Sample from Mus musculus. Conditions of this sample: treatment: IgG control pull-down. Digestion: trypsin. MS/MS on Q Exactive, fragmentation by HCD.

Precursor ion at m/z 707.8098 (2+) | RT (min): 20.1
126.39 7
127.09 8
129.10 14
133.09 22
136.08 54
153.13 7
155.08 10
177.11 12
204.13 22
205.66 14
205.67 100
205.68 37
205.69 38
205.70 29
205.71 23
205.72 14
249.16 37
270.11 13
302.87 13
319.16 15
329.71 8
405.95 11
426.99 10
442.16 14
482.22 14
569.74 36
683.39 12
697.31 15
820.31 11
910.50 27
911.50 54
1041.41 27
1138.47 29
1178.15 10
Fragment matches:
  204.13 y2
  319.16 y3
  482.22 y4
  697.31 y6
  1041.41 y10
  1138.47 y11
  569.74 y11^2
  129.10 y1-H2O
  249.16 a2
  270.11 internal PGD
  442.16 internal PGDGD
  136.08 imm(Y)
ID: IYPGDGDTNYN(+0.98)GK, 99%
Calculated monoisotopic mass: 1413.6048 Da; Mass error: +0.1 ppm; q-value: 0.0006; Order not shown by the fragments: I1-Y2, G4-D7, T8-N9, G12-K13